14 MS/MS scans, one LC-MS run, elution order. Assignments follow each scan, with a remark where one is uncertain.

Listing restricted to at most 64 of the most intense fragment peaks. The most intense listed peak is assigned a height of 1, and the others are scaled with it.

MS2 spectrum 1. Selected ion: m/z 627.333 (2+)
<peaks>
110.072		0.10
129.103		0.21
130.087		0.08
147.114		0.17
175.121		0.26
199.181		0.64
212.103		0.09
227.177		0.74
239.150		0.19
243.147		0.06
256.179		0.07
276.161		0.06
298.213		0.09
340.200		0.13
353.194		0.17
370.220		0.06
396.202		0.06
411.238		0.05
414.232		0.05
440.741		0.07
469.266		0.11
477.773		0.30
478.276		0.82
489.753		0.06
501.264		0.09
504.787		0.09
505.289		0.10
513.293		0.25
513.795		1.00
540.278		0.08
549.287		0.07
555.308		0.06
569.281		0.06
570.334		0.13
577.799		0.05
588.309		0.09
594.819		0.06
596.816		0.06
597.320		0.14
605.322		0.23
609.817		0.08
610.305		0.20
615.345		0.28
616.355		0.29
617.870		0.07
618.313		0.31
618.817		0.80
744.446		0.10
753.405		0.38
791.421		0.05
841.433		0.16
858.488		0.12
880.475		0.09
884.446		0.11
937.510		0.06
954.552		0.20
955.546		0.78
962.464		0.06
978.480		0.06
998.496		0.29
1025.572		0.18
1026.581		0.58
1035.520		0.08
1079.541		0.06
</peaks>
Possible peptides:
1) VRNMPTAAHTR | confident, 99%
Modifications: none
Neutral mass: 1252.651 Da
Residues whose order the peaks leave open: P5-T6
Interpreted peaks:
110.072,imm(H)
175.121,y1
239.150,b2-NH3
256.179,b2
276.161,y2
353.194,b3-NH3
370.220,b3
396.202,y3-NH3
489.753,b9++
501.264,b4
540.278,b10++
555.308,y5
569.281,y10-NH3++
577.799,y10++
618.313,precursor-H2O++
618.817,precursor-NH3++
753.405,y7
841.433,b8
884.446,y8
978.480,b9
998.496,y9
1079.541,b10

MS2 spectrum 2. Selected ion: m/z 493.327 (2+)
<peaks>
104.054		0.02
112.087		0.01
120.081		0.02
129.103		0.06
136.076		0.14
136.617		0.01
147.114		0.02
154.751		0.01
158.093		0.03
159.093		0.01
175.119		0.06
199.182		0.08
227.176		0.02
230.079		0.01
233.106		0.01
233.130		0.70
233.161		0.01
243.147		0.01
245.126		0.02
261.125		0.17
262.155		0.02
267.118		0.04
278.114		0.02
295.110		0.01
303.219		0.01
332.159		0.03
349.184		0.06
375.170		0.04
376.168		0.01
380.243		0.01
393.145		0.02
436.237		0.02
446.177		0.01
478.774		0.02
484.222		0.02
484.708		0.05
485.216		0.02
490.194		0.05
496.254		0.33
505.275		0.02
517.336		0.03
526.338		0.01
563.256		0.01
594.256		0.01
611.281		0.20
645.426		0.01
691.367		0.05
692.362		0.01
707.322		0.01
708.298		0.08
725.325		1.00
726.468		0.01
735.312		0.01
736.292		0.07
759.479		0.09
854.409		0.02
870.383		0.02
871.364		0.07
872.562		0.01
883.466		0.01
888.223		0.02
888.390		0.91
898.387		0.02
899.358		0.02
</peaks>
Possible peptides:
1) LINKGILSK | probable, 90%
Modifications: none
Neutral mass: 984.639 Da
Residues whose order the peaks leave open: I6-S8
Interpreted peaks:
129.103,y1-H2O
147.114,y1
199.182,a2
227.176,b2
380.243,y7++
517.336,y5
526.338,b5
645.426,y6
759.479,y7
872.562,y8
Probable co-eluting peptide: PYNDFSSR [z=2] - y1 175.119, b2 261.125, y2 262.155, y3 349.184, b3 375.170, b4 490.194, y4 496.254, y5 611.281, y6 725.325, y7 888.390

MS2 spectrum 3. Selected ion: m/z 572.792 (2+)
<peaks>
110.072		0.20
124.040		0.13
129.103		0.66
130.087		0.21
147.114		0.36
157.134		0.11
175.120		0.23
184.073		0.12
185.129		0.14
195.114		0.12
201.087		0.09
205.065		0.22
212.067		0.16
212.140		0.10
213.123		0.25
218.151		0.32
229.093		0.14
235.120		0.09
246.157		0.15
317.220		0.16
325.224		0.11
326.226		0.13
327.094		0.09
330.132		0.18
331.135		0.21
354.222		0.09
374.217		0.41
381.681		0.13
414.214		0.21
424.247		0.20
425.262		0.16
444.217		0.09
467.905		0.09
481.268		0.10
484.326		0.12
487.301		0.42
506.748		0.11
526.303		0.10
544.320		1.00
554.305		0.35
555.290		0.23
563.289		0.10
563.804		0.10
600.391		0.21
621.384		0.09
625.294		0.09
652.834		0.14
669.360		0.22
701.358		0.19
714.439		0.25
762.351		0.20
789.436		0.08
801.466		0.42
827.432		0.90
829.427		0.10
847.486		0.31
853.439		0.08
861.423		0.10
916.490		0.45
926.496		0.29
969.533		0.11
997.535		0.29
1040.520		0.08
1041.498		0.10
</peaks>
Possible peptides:
1) NNDSNLIQAR | confident, 99%
Modifications: none
Neutral mass: 1143.569 Da
Residues whose order the peaks leave open: none
Interpreted peaks:
175.120,y1
212.067,b2-NH3
229.093,b2
246.157,y2
327.094,b3-NH3
374.217,y3
487.301,y4
600.391,y5
714.439,y6
801.466,y7
916.490,y8
Probable co-eluting peptide: IAREIEDVAK [z=2] - y1 147.114, b2 185.129, y2 218.151, y3 317.220, b7 827.432, b8 926.496, b9 997.535

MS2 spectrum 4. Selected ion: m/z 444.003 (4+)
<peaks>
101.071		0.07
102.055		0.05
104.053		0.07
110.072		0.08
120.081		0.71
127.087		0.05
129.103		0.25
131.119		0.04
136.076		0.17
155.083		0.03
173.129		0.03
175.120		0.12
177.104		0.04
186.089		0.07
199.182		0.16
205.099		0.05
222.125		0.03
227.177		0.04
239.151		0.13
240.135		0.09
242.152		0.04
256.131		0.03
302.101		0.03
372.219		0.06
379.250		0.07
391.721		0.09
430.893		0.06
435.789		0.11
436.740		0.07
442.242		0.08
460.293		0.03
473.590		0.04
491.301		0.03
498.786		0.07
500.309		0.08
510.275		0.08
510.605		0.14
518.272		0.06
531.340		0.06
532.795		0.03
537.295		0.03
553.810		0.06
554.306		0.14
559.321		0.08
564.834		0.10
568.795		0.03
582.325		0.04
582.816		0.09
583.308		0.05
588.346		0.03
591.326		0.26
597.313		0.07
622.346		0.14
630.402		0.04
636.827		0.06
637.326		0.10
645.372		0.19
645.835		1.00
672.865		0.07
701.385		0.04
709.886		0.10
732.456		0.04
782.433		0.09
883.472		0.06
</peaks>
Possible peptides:
1) LLQKPGTYEGLNAGRR | confident, 99%
Modifications: none
Neutral mass: 1771.983 Da
Residues whose order the peaks leave open: G10-R15
Interpreted peaks:
101.071,imm(Q)
102.055,imm(E)
136.076,imm(Y)
175.120,y1
199.182,a2
227.177,b2
256.131,int. PGT
372.219,y7++
430.893,y12+++
436.740,y8++
473.590,y13+++
518.272,y9++
568.795,y10++
597.313,y11++
636.827,y12-H2O++
637.326,y12-NH3++
645.835,y12++
709.886,y13++
Probable co-eluting peptide: FGQLTHGQATIR [z=3] - b2 205.099, y4 460.293, y5 588.346, y6 645.372, y7 782.433

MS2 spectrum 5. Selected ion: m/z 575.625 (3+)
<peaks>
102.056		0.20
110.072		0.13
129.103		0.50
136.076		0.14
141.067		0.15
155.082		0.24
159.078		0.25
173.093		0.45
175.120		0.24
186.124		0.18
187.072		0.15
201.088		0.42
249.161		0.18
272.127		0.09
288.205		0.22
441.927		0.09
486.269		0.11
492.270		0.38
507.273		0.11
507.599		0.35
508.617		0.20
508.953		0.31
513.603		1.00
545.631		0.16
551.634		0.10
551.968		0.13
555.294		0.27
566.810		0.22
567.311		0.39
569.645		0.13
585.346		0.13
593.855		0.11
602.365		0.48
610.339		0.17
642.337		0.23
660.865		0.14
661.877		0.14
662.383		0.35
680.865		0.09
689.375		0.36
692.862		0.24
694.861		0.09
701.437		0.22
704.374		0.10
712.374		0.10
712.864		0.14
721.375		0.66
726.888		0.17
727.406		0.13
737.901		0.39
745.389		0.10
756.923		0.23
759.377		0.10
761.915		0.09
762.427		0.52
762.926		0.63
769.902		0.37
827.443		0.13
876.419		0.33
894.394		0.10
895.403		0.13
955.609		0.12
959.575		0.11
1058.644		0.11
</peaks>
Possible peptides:
1) GEPGTGNVVEAVRHM(ox)R | probable, 90%
Modifications: oxidation on M15
Neutral mass: 1723.853 Da
Residues whose order the peaks leave open: G1-E2, G6-V8, V9-M15
Interpreted peaks:
102.056,imm(E)
110.072,imm(H)
159.078,a2
175.120,y1
187.072,b2
507.273,y8++
513.603,y14+++
610.339,y11-CH4SO++
642.337,y11++
660.865,y12-CH4SO++
689.375,y13-CH4SO++
692.862,y12++
712.374,y13-H2O++
712.864,y13-NH3++
721.375,y13++
737.901,y14-CH4SO++
769.902,y14++
Probable co-eluting peptide: AEAEHQVEKVGKELR [z=3] - b2 201.088, b3 272.127, y2 288.205, y5 602.365, y6 701.437, b8 894.394

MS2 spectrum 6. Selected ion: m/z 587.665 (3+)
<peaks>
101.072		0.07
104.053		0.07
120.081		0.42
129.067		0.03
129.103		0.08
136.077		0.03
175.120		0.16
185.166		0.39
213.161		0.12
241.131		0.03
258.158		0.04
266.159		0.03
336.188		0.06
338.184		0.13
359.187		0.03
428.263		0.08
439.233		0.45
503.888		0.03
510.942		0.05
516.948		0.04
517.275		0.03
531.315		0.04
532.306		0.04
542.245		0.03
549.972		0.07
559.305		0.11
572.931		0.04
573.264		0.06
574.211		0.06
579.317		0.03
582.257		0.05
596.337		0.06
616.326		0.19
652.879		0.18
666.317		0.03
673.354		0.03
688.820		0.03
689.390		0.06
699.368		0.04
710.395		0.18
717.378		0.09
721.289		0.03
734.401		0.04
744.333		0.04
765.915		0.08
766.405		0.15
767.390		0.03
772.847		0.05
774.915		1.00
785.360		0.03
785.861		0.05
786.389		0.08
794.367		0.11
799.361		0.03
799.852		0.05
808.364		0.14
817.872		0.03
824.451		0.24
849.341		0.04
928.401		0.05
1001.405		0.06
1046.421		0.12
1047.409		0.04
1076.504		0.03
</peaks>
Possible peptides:
1) LVEDLQKLRQEAYR | confident, 99%
Modifications: none
Neutral mass: 1759.973 Da
Residues whose order the peaks leave open: K7-A12
Interpreted peaks:
101.072,imm(Q)
136.077,imm(Y)
175.120,y1
185.166,a2
213.161,b2
338.184,y2
516.948,y12+++
532.306,y8++
549.972,y13+++
596.337,y9++
652.879,y10++
710.395,y11++
765.915,y12-H2O++
766.405,y12-NH3++
774.915,y12++
824.451,y13++

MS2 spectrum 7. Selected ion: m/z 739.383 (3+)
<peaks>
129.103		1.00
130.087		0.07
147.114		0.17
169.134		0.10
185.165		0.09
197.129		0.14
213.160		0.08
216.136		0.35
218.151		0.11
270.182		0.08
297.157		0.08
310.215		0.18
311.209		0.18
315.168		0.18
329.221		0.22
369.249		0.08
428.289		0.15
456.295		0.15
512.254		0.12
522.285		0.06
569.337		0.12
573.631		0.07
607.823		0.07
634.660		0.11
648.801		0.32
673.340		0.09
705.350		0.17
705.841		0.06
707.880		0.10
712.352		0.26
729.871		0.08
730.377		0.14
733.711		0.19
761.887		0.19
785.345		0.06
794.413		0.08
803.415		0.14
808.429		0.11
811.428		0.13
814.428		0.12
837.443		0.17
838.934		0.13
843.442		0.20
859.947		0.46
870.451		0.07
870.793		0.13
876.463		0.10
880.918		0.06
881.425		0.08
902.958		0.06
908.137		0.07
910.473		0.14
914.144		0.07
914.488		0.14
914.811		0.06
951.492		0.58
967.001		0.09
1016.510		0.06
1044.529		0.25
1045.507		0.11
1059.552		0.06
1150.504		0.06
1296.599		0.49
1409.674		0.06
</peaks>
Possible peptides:
1) KGEPQAFLMGNSATGRDLAPR | confident, 99%
Modifications: none
Neutral mass: 2215.127 Da
Residues whose order the peaks leave open: G2-E3, F7-L8, G10-N11, S12-D17, L18-R21
Interpreted peaks:
297.157,b3-H2O
315.168,b3
456.295,y4
522.285,y10++
607.823,y12++
634.660,y18+++
673.340,y13++
733.711,precursor-NH3+++
794.413,y15-H2O++
803.415,y15++
838.934,y16++
880.918,b17++
881.425,b17++ 13C
902.958,y17++
951.492,y18++
1044.529,y20++

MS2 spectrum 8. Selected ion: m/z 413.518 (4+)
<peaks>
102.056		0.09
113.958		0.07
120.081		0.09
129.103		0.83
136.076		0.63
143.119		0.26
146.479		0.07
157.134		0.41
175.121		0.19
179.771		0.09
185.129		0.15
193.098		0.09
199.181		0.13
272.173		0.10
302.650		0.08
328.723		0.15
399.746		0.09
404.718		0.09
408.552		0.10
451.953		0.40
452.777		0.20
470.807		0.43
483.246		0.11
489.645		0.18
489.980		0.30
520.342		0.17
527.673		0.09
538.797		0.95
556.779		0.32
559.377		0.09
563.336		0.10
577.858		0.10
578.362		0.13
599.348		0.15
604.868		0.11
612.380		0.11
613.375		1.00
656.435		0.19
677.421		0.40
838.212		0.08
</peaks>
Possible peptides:
1) ALLKADVSLRPALKR | confident, 99%
Modifications: none
Neutral mass: 1650.043 Da
Residues whose order the peaks leave open: A1-L2, L9-K14
Interpreted peaks:
157.134,a2
175.121,y1
185.129,b2
399.746,b8++
451.953,y12+++
470.807,y8++
489.645,y13+++
489.980,y13+++ 13C
520.342,y9++
577.858,y10++
578.362,y10++ 13C
604.868,y11-NH3++
612.380,b6
613.375,y11++
677.421,y12++

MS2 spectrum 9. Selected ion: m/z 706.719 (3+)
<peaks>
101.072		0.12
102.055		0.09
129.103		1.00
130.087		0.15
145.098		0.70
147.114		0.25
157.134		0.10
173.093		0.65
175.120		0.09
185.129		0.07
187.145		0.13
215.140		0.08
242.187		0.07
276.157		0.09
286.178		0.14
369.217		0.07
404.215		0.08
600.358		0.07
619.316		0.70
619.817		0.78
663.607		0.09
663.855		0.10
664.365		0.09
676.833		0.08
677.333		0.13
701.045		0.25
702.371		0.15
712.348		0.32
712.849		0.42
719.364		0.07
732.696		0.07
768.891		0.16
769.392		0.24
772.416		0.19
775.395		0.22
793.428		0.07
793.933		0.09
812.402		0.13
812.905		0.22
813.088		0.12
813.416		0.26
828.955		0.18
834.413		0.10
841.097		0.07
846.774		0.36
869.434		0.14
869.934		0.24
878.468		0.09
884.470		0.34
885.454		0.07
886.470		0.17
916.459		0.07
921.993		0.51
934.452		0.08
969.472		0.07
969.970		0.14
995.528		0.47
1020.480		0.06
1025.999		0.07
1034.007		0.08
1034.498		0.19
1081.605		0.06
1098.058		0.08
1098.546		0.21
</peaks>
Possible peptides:
1) KFADISELKEQLAQDARR | probable, 90%
Modifications: none
Neutral mass: 2117.135 Da
Residues whose order the peaks leave open: S6-R17
Interpreted peaks:
101.072,imm(Q)
102.055,imm(E)
175.120,y1
701.045,precursor-NH3+++
772.416,y13++
828.955,y14++
885.454,b16-H2O++
886.470,y15++
921.993,y16++
995.528,y17++

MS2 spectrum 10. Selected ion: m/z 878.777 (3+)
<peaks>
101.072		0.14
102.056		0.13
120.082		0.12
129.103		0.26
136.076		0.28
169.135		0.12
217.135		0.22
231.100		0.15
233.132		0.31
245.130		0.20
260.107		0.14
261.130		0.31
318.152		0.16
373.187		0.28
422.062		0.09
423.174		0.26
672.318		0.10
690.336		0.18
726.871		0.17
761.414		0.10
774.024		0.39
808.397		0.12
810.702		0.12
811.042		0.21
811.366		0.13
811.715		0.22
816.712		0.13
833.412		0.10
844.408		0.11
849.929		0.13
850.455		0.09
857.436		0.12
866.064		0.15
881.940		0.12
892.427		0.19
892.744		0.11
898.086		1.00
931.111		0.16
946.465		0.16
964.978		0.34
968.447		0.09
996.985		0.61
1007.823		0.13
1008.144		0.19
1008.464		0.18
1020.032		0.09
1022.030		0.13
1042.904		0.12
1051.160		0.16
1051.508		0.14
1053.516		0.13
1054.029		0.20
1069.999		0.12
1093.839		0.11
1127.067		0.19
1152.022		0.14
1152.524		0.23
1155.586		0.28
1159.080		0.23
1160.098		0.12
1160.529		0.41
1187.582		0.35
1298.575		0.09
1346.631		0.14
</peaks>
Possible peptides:
1) M(ox)LGPNITEFYPEEM(ox)PNLPPRTR | probable, 90%
Modifications: oxidation on M1 and oxidation on M14
Neutral mass: 2633.309 Da
Residues whose order the peaks leave open: M1-L2, P4-N5, P11-R22
Interpreted peaks:
102.056,imm(E)
120.082,imm(F)
136.076,imm(Y)
233.132,a2
261.130,b2
318.152,b3
726.871,y12++
808.397,y13++
857.436,precursor-CH4SO+++
881.940,y14++
946.465,y15++
996.985,y16++
1053.516,y17++
1155.586,y20-CH4SO++
1159.080,y19++
1187.582,y20++

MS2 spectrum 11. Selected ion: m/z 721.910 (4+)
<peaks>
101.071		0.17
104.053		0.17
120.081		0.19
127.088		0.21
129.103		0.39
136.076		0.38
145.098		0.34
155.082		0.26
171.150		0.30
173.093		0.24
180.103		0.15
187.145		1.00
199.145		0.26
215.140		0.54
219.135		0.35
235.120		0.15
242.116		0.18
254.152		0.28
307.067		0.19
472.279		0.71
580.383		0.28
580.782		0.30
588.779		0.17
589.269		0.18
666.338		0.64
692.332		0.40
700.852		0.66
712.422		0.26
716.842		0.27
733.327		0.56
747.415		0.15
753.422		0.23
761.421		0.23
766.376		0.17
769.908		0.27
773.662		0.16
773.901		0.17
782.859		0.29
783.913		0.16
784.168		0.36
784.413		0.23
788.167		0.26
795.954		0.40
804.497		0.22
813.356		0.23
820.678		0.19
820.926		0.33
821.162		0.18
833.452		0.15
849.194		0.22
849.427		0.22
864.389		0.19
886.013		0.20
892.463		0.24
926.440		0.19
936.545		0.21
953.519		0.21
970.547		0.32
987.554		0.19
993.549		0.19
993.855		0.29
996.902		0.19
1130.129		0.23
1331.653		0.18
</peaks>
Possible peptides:
1) VVEALDPGTMTYALPRPAVFPALEKAK | possible, 60%
Neutral mass: 2883.611 Da
Interpreted peaks:
104.053,imm(M)
120.081,imm(F)
129.103,y1-H2O
136.076,imm(Y)
171.150,a2
199.145,b2
712.422,y13++
753.422,y21+++
804.497,y15++
849.427,b16-NH3++
886.013,y16++
936.545,y17++
993.549,y18-NH3++

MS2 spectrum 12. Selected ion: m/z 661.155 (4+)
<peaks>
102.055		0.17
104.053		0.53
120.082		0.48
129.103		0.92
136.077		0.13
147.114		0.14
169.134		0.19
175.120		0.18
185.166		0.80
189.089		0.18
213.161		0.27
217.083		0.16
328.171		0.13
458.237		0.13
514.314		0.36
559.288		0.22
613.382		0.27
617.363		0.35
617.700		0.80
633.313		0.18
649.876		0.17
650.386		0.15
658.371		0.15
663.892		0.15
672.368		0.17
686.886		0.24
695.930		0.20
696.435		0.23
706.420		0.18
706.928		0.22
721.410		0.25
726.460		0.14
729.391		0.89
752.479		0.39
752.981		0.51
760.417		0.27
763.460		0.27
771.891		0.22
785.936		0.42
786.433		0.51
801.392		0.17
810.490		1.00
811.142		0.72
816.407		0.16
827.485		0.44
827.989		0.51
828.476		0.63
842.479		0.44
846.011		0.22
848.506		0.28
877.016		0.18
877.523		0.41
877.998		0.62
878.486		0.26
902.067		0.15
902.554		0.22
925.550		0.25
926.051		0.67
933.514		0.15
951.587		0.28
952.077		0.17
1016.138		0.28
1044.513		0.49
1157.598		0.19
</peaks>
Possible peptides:
1) VIGADGVKVLADLPPREVLLAQVLR | possible, 60%
Neutral mass: 2640.591 Da
Interpreted peaks:
102.055,imm(E)
175.120,y1
185.166,a2
213.161,b2
617.363,b13-H2O++
695.930,y12++
696.435,y12++ 13C
752.479,y13++
752.981,y13++ 13C
810.490,y23+++
951.587,y17++

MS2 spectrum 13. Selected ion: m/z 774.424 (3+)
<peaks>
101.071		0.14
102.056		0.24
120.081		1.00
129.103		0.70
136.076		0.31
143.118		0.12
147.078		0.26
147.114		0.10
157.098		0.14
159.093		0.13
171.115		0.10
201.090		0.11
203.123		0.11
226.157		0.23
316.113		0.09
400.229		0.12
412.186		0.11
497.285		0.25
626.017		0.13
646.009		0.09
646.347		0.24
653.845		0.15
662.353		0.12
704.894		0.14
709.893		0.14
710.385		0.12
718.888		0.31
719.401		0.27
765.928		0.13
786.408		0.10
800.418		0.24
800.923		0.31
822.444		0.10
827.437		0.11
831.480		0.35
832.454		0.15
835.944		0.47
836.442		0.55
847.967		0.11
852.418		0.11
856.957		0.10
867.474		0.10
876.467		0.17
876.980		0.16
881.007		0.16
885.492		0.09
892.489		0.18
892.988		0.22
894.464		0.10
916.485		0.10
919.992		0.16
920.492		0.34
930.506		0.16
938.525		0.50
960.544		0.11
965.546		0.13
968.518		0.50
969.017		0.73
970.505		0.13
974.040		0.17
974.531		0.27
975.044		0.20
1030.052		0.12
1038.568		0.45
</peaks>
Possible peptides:
1) NPEAVKLVQRNIADLVDAEVGA | probable, 90%
Modifications: none
Neutral mass: 2320.250 Da
Residues whose order the peaks leave open: N1-A4, V5-L15, G21-A22
Interpreted peaks:
101.071,imm(Q)
102.056,imm(E)
147.078,y2
412.186,b4
765.928,b14-H2O++
831.480,b15++
881.007,b16++
938.525,b17++
965.546,b18-NH3++
974.040,b18++
1030.052,b19-NH3++
1038.568,b19++

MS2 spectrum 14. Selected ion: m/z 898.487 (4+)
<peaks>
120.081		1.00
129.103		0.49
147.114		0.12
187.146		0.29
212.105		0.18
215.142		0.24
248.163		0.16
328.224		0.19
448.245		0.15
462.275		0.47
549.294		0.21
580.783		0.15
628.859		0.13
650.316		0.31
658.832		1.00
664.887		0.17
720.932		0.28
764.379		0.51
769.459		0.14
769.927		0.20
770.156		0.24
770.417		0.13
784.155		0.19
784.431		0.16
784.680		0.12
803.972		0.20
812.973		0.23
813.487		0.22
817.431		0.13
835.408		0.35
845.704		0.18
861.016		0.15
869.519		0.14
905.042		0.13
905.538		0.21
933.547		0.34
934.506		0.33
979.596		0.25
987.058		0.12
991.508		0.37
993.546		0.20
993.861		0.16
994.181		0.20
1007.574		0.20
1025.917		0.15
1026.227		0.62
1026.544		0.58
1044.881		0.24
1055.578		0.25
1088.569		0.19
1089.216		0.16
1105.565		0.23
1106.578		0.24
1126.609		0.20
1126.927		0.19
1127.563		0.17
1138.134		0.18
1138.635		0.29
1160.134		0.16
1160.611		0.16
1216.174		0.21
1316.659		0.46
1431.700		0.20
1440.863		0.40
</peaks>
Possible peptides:
1) KYVAPDLKLIDLAPSIAGFFDPNNGGLSQTAETK | probable, 90%
Modifications: none
Neutral mass: 3589.919 Da
Residues whose order the peaks leave open: K1-A4, P5-A13, P22-N23, G26-L27, S28-Q29, A31-E32
Interpreted peaks:
120.081,imm(F)
129.103,y1-H2O
147.114,y1
212.105,int. PN
248.163,y2
448.245,y4
462.275,b4
549.294,y5
650.316,y13-NH3++
658.832,y13++
720.932,b13++
764.379,y7
769.459,b14++
770.417,b7-NH3
803.972,b15-H2O++
812.973,b15++
861.016,b16-NH3++
869.519,b16++
905.042,b17++
905.538,b17++ 13C
933.547,b18++
934.506,y9
991.508,y10
1105.565,y11
1138.134,b21++
1138.635,b21++ 13C
1316.659,y13
1431.700,y14
1440.863,b13

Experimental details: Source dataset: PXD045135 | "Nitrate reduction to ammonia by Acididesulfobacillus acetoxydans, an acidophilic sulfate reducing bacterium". The sample was sourced from Acididesulfobacillus acetoxydans. Sample conditions: strain: DSM 29876; material: cells; medium: anoxic basal medium with glycerol and yeast extract; time: mid-exponential phase; treatment: sulfate as electron acceptor (20 mM sulfate). The protease used was trypsin. The instrument was Orbitrap Exploris 480, and the fragmentation method was HCD.